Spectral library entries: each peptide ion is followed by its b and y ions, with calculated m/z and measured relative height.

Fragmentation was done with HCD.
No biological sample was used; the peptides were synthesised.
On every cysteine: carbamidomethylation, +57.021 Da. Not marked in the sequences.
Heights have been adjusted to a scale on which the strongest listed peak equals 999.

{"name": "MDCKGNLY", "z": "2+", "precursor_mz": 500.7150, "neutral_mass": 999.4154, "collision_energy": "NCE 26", "masses": [182.081, 247.075, 295.165, 353.636, 407.105, 410.178, 435.195, 535.200, 594.325, 706.265, 754.355, 819.349, 869.382], "heights": [949, 300, 180, 50, 60, 190, 30, 30, 100, 450, 559, 719, 999], "label": ["y(1)", "b(2)", "y(2)", "b(6)++", "b(3)", "b(7)++", "y(7)++", "b(4)", "y(5)", "b(6)", "y(6)", "b(7)", "y(7)"]}

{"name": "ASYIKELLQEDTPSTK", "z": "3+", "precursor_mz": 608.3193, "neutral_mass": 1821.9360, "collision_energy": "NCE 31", "masses": [147.113, 159.076, 216.626, 248.160, 267.150, 322.140, 335.193, 403.226, 432.245, 435.224, 453.214, 509.756, 523.798, 533.293, 563.319, 648.320, 692.361, 694.867, 751.409, 777.362, 805.445, 832.941, 876.457, 905.421, 918.529, 1018.505, 1046.588, 1131.589, 1260.632, 1388.727], "heights": [200, 290, 10, 180, 20, 170, 130, 10, 999, 130, 30, 20, 20, 539, 40, 519, 300, 370, 180, 769, 569, 160, 90, 410, 200, 150, 30, 110, 130, 50], "label": ["y(1)", "b(2)", "y(4)++", "y(2)", "y(5)++", "b(3)", "y(3)", "b(7)++", "y(4)", "b(4)", "y(8)++", "y(9)++", "b(9)++", "y(5)", "b(5)", "y(6)", "b(6)", "y(12)++", "y(13)++", "y(7)", "b(7)", "y(14)++", "y(15)++", "y(8)", "b(8)", "y(9)", "b(9)", "y(10)", "y(11)", "y(12)"]}

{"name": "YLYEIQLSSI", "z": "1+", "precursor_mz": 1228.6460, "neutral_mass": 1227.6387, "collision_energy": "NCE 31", "masses": [219.134, 277.155, 440.218, 547.309, 569.261, 682.345, 810.403, 923.487], "heights": [70, 849, 430, 110, 999, 360, 270, 150], "label": ["y(2)", "b(2)", "b(3)", "y(5)", "b(4)", "b(5)", "b(6)", "b(7)"]}

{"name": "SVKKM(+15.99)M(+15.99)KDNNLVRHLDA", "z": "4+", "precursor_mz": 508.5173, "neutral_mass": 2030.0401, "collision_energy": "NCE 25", "masses": [205.082, 490.749, 571.968, 572.956, 609.662, 611.326, 615.654, 648.005, 648.677, 710.394], "heights": [333, 500, 666, 166, 500, 166, 999, 166, 166, 166], "label": ["y(2)", "b(8)++", "b(14)+++", "y(14)+++", "b(15)+++", "y(5)", "y(15)+++", "b(16)+++", "y(16)+++", "y(6)"]}

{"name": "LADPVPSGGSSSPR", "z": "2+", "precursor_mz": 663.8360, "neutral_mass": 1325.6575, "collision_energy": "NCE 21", "masses": [175.119, 185.128, 272.172, 300.155, 397.208, 416.201, 465.736, 496.277, 514.262, 571.775, 590.289, 593.329, 607.294, 647.311, 680.361, 734.343, 831.396, 930.464, 1027.517, 1142.544], "heights": [10, 50, 20, 220, 80, 140, 10, 639, 609, 460, 10, 10, 30, 30, 10, 20, 999, 30, 160, 40], "label": ["y(1)", "b(2)", "y(2)", "b(3)", "b(4)", "y(9)++", "y(10)++", "b(5)", "y(11)++", "y(12)++", "y(6)", "b(6)", "y(13)++", "y(7)", "b(7)", "y(8)", "y(9)", "y(10)", "y(11)", "y(12)"]}

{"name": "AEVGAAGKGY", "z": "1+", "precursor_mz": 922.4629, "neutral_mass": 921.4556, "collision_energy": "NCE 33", "masses": [201.087, 239.103, 300.155, 357.177, 367.198, 424.219, 428.214, 495.256, 499.251, 556.273, 566.293, 623.315, 684.367, 722.383, 741.389], "heights": [360, 30, 150, 320, 759, 999, 579, 699, 350, 190, 180, 460, 220, 470, 490], "label": ["b(2)", "y(2)", "b(3)", "b(4)", "y(3)", "y(4)", "b(5)", "y(5)", "b(6)", "b(7)", "y(6)", "y(7)", "b(8)", "y(8)", "b(9)"]}